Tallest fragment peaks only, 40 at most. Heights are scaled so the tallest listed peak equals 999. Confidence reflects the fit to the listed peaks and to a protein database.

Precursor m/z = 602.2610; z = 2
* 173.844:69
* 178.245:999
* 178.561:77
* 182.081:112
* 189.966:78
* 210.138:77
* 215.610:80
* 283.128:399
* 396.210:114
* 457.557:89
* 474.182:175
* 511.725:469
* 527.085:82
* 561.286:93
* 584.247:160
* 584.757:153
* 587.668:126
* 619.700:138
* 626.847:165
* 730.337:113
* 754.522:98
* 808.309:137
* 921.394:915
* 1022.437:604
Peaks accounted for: 921.39 -> b8; 1022.44 -> b9; 283.13 -> y2; 474.18 -> b4; 808.31 -> b7; 396.21 -> y3; 730.34 -> y6; 182.08 -> y1
Peptide candidates:
#1 QESEYGNITY [90%]
Mods: none | Precursor mass error: -1.4 ppm | Explained intensity: 47% | Source protein: Tyrosine-protein phosphatase non-receptor type 6 (PTPN6, P29350) | Measured neutral mass: 1202.507 Da | Order not fixed by the main ion series: Q1-E4, Y5-N7

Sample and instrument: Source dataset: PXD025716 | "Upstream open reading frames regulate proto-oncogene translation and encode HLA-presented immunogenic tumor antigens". Source species: Homo sapiens. Sample details: material: CD34-enriched hematopoietic progenitor cells from mobilized blood; clinical group: benign (no hematological malignancy); extract: HLA class I peptides (W6/32 immunoaffinity); method: nano-LC-MS/MS, Orbitrap Fusion Lumos, CID, positive. The peptides under study were measured in the absence of a protease digestion step. The method of fragmentation was CID.